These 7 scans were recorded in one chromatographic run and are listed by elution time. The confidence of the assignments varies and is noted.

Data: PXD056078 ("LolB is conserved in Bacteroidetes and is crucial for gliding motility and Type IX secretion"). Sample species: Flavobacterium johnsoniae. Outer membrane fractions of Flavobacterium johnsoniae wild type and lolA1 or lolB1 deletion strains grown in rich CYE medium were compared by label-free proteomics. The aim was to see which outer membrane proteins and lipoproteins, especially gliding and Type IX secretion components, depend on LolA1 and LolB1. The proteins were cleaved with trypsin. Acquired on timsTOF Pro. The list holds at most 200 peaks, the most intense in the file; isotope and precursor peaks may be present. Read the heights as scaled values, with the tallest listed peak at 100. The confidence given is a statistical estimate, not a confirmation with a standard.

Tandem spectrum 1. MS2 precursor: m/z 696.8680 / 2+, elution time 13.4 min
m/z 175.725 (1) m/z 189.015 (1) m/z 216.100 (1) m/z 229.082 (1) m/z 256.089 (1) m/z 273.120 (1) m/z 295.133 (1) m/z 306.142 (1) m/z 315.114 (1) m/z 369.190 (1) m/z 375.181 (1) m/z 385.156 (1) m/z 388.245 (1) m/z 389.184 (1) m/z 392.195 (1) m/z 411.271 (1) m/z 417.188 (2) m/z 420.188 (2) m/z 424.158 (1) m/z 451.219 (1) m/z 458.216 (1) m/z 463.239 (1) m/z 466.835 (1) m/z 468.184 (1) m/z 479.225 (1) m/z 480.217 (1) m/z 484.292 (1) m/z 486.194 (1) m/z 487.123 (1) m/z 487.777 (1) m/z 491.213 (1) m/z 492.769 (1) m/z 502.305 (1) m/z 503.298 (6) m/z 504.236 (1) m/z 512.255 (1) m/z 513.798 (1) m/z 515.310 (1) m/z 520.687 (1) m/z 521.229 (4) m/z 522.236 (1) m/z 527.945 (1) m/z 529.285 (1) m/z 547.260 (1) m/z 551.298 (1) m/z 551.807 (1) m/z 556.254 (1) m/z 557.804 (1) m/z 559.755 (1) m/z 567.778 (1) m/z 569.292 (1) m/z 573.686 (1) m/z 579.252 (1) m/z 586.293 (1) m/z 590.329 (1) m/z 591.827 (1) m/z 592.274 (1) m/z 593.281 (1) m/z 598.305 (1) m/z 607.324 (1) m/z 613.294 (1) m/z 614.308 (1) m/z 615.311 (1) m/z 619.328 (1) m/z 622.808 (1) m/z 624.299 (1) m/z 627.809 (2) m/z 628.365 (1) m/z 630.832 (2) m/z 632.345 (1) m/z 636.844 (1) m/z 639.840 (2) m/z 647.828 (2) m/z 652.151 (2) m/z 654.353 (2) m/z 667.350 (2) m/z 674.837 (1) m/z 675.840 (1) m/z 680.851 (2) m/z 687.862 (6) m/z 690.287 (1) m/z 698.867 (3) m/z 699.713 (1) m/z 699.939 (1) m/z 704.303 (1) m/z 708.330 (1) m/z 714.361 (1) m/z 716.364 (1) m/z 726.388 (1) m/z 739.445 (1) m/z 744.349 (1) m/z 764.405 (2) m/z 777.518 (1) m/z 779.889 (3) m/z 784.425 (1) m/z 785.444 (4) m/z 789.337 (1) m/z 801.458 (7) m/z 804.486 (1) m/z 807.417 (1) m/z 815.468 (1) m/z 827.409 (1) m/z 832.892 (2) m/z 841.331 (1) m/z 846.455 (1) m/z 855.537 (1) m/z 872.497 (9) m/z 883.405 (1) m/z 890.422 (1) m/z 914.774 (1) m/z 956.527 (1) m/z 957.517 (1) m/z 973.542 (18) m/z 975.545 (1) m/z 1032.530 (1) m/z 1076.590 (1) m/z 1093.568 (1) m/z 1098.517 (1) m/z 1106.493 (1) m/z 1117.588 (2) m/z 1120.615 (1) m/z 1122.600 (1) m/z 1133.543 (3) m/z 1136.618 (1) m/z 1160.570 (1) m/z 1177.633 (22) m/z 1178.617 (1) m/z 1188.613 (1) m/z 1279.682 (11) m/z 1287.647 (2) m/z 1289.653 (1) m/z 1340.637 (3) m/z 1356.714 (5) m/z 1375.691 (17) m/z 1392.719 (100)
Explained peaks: 502.305 [y5] | 801.458 [y7 +NK[Carbamidomethyl]] | 872.497 [y8 +A] | 973.542 [y9 +T] | 1120.615 [y10 +F] | 1177.633 [y11 +G] | 639.840 [y12++ +T] | 216.100 [b2 +NT] | 273.120 [b3 +G] | 420.188 [b4 +F] | 592.274 [b6 +TA] | 1133.543 [b11] | 784.425 [y7-NH3] | 956.527 [y9-NH3] | 551.807 [y10-H2O++] | 630.832 [y12-H2O++] | 392.195 [a4] | 687.862 [prec-H2O++] | 1392.719 [prec] | 593.281 [b6 isotope]
Candidate sequences:
  NTGFTANK[Carbamidomethyl]GGQIK - 70%
  something unlisted - 30%

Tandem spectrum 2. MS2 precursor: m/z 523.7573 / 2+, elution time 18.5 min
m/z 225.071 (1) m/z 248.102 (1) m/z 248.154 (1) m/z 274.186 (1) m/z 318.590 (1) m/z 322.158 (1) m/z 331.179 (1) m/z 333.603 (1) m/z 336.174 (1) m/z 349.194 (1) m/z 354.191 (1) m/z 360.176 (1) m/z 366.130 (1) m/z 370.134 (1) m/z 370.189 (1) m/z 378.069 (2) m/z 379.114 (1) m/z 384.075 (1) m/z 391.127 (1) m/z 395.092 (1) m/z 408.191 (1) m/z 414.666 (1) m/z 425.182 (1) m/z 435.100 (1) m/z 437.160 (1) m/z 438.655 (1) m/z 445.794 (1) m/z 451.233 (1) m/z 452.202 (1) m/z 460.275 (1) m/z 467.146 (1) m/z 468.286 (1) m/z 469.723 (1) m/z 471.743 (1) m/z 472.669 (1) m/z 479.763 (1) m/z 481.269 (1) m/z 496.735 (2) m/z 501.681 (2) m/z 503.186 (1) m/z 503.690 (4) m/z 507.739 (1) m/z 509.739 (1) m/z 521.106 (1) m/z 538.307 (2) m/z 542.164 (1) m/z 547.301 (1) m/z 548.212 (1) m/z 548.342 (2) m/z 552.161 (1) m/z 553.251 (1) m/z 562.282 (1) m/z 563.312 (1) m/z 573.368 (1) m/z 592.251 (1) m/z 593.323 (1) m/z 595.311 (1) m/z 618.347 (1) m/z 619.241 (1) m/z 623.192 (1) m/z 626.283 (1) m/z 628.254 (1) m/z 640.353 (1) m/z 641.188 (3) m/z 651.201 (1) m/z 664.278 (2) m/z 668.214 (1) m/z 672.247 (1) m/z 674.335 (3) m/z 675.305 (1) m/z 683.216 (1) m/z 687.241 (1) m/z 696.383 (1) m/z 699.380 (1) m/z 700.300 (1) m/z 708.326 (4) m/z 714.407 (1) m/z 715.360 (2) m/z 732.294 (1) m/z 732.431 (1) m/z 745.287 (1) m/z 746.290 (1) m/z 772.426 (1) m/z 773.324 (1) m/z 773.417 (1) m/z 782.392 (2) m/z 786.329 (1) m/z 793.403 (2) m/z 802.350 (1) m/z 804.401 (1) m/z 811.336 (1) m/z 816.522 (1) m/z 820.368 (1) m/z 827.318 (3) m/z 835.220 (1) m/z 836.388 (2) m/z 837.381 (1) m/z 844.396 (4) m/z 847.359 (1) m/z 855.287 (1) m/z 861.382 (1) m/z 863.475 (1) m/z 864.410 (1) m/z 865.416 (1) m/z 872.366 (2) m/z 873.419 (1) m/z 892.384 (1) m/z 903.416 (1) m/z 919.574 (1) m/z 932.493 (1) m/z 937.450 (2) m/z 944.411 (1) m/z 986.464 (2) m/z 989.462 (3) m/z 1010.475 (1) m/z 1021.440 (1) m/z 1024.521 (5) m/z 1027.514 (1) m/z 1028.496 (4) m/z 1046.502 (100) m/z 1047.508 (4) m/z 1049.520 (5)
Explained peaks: 274.186 [y2 +VR] | 460.275 [y3 +W] | 547.301 [y4 +S] | 861.382 [y6 +YE[Cation:Na]] | 989.462 [y7 +K] | 349.194 [b3 +GKY] | 773.324 [b6 +E[Cation:Na]SW] | 331.179 [b3-H2O] | 1046.502 [prec] | 1047.508 [prec isotope]
Candidate sequences:
  GKYESWVR, carrying a sodium ion in place of a proton (+21.982 Da) at an undetermined site - 30%
  something unlisted - 70%

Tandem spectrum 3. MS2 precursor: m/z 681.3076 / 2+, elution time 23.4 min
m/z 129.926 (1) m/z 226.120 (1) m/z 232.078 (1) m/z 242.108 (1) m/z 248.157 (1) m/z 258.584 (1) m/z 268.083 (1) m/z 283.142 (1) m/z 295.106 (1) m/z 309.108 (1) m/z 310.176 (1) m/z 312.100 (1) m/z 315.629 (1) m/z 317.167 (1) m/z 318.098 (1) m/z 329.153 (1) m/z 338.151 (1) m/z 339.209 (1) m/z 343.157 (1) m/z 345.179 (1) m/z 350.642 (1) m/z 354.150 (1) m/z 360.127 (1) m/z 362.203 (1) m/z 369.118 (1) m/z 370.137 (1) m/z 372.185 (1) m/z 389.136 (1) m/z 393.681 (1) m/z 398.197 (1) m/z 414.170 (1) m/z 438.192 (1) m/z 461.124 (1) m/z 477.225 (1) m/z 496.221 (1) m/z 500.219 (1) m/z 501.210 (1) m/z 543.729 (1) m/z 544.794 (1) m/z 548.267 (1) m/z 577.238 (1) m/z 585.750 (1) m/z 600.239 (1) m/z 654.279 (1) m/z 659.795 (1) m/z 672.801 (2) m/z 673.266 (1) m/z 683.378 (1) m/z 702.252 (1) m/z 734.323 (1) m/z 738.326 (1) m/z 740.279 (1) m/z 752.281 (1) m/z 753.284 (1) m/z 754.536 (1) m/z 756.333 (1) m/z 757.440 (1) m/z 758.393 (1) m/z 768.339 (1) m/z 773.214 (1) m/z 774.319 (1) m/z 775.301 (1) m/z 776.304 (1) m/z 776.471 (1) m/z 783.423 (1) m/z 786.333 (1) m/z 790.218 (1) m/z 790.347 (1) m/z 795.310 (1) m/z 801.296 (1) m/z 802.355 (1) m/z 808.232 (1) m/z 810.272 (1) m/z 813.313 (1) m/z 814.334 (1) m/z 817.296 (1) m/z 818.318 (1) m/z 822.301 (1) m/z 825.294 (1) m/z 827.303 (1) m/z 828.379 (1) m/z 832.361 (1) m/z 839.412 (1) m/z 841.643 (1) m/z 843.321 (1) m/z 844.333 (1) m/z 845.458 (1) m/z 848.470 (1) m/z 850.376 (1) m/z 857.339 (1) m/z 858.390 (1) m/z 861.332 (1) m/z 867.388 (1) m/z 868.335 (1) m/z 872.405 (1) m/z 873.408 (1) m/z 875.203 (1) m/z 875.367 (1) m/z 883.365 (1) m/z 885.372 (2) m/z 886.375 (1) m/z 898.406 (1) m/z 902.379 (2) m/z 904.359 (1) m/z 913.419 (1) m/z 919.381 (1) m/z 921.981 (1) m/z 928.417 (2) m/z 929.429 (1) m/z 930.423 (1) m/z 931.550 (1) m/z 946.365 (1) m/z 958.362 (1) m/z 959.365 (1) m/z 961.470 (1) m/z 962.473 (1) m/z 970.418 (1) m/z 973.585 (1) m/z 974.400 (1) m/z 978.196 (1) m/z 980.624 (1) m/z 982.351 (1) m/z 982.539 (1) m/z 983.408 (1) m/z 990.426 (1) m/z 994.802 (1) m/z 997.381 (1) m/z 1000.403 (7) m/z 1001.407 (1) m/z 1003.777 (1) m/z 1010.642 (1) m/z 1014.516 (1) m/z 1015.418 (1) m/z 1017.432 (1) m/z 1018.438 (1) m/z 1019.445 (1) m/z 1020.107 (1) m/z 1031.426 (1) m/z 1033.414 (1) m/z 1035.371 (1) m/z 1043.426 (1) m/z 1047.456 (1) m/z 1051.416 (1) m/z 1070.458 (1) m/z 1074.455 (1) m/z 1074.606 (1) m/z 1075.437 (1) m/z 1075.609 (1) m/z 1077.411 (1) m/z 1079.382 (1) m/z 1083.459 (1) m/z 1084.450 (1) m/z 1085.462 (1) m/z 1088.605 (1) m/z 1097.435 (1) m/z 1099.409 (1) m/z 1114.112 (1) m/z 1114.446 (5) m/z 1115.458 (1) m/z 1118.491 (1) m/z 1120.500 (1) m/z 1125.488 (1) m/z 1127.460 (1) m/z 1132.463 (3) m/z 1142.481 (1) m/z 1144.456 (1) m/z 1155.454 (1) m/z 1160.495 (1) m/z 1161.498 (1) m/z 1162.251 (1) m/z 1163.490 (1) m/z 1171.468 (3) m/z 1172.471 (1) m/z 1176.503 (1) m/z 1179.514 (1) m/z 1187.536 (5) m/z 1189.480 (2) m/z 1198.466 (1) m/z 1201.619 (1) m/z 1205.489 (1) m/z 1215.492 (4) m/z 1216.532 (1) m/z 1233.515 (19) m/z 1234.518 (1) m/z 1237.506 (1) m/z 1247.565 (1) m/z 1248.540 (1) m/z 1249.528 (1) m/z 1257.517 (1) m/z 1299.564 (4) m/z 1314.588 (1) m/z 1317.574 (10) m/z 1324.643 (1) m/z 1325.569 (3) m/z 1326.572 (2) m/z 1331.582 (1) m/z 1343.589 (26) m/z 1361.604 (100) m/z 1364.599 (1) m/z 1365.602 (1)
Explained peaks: 248.157 [y2 +TK] | 362.203 [y4 +GG] | 477.225 [y5 +D] | 548.267 [y6 +A] | 930.423 [y9 +E[Cation:Al]KT] | 814.334 [b6] | 885.372 [b7 +A] | 1000.403 [b8 +D] | 1114.446 [b10 +GG] | 1215.492 [b11 +T] | 345.179 [y4-NH3] | 867.388 [b7-H2O] | 1097.435 [b10-NH3] | 1198.466 [b11-NH3] | 672.801 [prec-NH3++] | 1361.604 [prec] | 886.375 [b7 isotope] | 1001.407 [b8 isotope] | 1115.458 [b10 isotope]
Candidate sequences:
  HFFEKTADGGTK and an aluminium ion in place of three protons (+23.958 Da), position not fixed by the fragments - 40%
  something unlisted - 60%

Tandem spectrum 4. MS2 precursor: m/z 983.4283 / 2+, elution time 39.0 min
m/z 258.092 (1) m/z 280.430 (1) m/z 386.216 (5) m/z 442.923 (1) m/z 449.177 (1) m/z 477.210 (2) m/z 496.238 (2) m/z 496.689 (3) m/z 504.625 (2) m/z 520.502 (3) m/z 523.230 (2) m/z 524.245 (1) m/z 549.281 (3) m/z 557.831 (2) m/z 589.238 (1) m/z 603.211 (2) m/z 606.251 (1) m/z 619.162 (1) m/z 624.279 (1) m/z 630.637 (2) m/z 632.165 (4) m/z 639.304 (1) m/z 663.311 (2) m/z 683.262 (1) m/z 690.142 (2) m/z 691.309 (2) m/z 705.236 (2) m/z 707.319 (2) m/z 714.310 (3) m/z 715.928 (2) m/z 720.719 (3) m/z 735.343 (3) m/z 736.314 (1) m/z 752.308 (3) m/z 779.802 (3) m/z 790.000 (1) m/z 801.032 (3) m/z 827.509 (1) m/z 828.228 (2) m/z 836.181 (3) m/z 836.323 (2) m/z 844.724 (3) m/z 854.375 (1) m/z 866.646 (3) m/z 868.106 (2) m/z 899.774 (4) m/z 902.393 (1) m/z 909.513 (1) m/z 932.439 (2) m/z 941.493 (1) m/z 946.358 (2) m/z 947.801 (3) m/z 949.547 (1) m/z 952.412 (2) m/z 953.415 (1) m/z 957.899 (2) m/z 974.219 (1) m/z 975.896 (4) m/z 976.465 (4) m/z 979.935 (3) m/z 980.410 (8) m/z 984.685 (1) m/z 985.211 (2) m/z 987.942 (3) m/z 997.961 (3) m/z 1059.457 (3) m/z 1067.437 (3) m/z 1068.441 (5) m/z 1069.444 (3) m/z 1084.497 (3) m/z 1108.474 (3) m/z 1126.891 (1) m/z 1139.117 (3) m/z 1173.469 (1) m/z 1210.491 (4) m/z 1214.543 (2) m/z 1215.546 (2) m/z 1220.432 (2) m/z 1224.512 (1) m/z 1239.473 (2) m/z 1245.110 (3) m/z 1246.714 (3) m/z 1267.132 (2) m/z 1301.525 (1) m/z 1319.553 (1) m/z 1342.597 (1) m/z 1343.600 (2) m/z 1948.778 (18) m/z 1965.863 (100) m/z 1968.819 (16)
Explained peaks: 386.216 [y3 +PNR] | 549.281 [y4 +Y] | 663.311 [y5 +N] | 980.410 [y8 +N[Ammonia-loss]GY] | 1067.437 [y9 +S] | 1214.543 [y10 +F] | 1342.597 [y11 +Q] | 523.230 [b4] | 624.279 [b5 +T] | 1965.863 [prec] | 1215.546 [y10 isotope] | 1343.600 [y11 isotope]
Candidate sequences:
  FNFNTQFSN[Ammonia-loss]GYNYPNR - 30%
  FNFNTQFSNGYN[Ammonia-loss]YPNR - 5%
  something unlisted - 65%

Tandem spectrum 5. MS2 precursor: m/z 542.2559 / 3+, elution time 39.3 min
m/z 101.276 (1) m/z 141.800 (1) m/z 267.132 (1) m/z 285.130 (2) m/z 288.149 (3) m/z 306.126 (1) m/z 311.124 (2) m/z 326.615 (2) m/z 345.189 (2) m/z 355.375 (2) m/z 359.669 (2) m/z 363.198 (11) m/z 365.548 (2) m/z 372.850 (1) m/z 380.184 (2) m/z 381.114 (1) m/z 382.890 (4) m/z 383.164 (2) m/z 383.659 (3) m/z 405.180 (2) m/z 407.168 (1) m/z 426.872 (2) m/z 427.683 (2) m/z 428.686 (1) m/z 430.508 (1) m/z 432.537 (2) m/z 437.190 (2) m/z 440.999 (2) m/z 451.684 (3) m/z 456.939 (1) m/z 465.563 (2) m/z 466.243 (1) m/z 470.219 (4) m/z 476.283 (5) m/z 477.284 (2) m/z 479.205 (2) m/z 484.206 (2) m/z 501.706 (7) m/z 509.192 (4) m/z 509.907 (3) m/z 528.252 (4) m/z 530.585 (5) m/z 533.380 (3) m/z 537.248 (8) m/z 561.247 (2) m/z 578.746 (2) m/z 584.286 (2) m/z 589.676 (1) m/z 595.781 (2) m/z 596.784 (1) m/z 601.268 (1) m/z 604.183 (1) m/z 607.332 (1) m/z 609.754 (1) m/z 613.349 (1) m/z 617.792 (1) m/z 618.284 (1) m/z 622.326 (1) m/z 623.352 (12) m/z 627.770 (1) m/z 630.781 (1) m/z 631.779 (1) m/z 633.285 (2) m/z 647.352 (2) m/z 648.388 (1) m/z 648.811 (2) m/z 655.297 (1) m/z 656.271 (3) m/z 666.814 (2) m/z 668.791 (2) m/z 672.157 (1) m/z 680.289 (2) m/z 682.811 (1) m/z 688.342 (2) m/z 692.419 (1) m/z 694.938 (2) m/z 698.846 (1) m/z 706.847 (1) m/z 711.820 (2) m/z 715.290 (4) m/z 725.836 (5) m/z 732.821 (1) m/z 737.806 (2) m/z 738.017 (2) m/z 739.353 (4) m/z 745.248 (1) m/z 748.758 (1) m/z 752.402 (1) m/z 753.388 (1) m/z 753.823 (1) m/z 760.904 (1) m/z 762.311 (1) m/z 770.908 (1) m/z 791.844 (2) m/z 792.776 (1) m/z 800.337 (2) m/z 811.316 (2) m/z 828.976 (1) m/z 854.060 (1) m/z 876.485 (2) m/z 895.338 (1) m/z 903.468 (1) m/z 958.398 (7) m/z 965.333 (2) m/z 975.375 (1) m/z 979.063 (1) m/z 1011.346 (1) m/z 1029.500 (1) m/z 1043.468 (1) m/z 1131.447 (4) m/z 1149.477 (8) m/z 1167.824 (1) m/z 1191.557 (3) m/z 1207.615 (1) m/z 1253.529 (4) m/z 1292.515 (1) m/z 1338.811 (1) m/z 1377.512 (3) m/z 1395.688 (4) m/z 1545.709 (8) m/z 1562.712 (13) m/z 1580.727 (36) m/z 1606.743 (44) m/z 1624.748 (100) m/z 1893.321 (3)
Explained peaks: 363.198 [y3 +TSR] | 476.283 [y4 +L] | 623.352 [y5 +F] | 752.402 [y6 +E] | 437.190 [b7++] | 501.706 [b8++ +E] | 1149.477 [b9 +F] | 725.836 [b12++ +LTS] | 345.189 [y3-H2O] | 1131.447 [b9-H2O] | 1624.748 [prec] | 477.284 [y4 isotope]
Candidate sequences:
  ETVTKFEEFLTSR plus a calcium ion in place of two protons (+37.947 Da), site not determined - 25%
  something unlisted - 75%

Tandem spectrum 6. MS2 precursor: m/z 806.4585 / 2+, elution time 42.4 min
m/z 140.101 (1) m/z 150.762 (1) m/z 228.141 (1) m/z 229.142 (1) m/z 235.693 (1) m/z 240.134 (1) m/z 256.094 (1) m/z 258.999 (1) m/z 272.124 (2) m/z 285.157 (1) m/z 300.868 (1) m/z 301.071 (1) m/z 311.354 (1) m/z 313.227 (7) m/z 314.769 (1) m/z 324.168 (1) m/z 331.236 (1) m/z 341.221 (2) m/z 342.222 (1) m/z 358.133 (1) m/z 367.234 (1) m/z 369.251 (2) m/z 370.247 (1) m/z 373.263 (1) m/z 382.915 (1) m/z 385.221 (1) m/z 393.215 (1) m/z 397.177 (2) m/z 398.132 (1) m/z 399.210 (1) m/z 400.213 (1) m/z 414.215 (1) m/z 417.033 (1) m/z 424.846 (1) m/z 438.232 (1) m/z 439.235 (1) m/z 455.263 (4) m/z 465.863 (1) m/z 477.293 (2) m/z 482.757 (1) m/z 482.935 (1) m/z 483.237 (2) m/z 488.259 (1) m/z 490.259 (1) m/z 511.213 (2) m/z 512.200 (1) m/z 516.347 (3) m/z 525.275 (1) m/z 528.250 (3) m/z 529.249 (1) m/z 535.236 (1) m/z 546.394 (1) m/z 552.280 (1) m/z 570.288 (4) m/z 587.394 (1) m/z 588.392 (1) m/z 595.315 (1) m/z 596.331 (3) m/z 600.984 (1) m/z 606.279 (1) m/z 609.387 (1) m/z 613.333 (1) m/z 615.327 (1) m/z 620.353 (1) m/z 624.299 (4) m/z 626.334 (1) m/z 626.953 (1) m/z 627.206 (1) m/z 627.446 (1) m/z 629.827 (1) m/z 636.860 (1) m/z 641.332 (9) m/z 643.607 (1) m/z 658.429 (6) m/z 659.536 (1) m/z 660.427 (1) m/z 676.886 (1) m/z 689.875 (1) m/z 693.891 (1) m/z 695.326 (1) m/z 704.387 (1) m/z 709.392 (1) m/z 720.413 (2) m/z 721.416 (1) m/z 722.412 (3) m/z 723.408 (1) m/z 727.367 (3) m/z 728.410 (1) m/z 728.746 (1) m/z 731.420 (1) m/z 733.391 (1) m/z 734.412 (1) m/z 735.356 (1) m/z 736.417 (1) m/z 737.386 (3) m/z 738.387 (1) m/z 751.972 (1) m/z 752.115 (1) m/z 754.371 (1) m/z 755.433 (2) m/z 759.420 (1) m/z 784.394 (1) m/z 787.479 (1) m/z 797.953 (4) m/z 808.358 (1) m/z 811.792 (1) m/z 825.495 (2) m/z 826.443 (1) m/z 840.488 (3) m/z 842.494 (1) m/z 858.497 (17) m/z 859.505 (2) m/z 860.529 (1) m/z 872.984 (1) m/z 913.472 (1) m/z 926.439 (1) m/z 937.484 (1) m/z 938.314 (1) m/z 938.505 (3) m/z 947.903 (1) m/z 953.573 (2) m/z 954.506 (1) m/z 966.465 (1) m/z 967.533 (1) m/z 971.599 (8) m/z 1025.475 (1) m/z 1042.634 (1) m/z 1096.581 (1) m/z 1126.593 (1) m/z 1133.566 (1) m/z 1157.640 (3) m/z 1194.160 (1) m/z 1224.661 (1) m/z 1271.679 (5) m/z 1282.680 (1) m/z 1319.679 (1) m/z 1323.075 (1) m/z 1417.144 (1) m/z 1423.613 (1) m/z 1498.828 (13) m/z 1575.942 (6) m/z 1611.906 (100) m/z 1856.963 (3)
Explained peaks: 331.236 [y3 +IAK] | 516.347 [y4 +K[Carbamidomethyl]] | 587.394 [y5 +A] | 658.429 [y6 +A] | 787.479 [y7 +E] | 858.497 [y8 +A] | 971.599 [y9 +I] | 1042.634 [y10 +A] | 1157.640 [y11 +D] | 1271.679 [y12 +N] | 1498.828 [y15 +GGL] | 341.221 [b4] | 455.263 [b5 +N] | 570.288 [b6 +D] | 641.332 [b7 +A] | 954.506 [b10 +IAE] | 1096.581 [b12 +AA] | 313.227 [y3-H2O] | 840.488 [y8-H2O] | 953.573 [y9-H2O] | 477.293 [y9-H2O++] | 438.232 [b5-NH3] | 552.280 [b6-H2O] | 624.299 [b7-NH3] | 736.417 [b8-H2O] | 737.386 [b8-NH3] | 937.484 [b10-NH3] | 613.333 [a7] | 797.953 [prec-NH3++] | 272.124 [internal AEA] | 285.157 [internal GLN] | 370.247 [internal AK[Carbamidomethyl]I] | 588.392 [y5 isotope] | 738.387 [b8-NH3 isotope] | 859.505 [y8 isotope]
Candidate sequences:
  IGGLNDAIAEAAK[Carbamidomethyl]IAK - 90%
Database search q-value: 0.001

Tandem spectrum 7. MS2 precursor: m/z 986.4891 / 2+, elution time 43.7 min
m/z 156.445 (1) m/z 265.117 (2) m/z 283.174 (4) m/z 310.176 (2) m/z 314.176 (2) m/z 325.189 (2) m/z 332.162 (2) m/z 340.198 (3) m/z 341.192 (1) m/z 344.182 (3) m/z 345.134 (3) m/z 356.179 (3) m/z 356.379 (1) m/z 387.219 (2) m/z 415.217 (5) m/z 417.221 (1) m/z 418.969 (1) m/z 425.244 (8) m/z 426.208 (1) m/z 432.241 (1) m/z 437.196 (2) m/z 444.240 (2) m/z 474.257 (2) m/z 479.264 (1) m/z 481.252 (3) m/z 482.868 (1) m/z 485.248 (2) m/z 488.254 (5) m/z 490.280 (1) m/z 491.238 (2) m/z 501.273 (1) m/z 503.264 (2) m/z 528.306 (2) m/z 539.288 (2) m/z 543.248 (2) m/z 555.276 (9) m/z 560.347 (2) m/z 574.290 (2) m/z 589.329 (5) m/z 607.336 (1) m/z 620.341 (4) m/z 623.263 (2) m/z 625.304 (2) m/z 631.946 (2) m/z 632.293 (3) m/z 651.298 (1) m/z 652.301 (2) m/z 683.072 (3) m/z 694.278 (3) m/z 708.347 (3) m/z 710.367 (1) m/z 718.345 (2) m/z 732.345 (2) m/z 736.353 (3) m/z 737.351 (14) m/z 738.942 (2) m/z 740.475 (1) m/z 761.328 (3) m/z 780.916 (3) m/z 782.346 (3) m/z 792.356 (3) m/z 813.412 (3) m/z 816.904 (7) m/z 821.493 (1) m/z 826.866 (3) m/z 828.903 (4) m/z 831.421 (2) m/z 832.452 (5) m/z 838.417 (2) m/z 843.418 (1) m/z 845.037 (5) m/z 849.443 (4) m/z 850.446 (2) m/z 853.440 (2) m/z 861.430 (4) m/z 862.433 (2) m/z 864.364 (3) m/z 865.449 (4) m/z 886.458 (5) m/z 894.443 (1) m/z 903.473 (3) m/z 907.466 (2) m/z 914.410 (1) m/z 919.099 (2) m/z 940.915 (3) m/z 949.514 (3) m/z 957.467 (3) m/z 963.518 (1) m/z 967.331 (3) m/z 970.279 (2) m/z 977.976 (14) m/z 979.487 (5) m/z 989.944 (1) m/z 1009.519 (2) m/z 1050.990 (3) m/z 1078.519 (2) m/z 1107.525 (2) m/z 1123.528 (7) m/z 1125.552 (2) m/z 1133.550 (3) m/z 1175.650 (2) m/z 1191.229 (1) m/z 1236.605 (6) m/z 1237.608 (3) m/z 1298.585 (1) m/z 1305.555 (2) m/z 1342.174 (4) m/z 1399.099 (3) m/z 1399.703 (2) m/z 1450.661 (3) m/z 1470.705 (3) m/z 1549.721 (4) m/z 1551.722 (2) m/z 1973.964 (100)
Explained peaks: 490.280 [y4] | 861.430 [y7 +ENQ] | 1123.528 [y9 +DF] | 1236.605 [y10 +L] | 1470.705 [y12 +AY] | 314.176 [b3 +ALE] | 415.217 [b4 +T] | 736.353 [b7 +SAY] | 849.443 [b8 +L] | 843.418 [y7-H2O] | 555.276 [b6-H2O] | 718.345 [b7-H2O] | 831.421 [b8-H2O] | 977.976 [prec-NH3++] | 850.446 [b8 isotope] | 862.433 [y7 isotope] | 1237.608 [y10 isotope]
Candidate sequences:
  ALETSAYLDFENQITEK - 70%
  something unlisted - 30%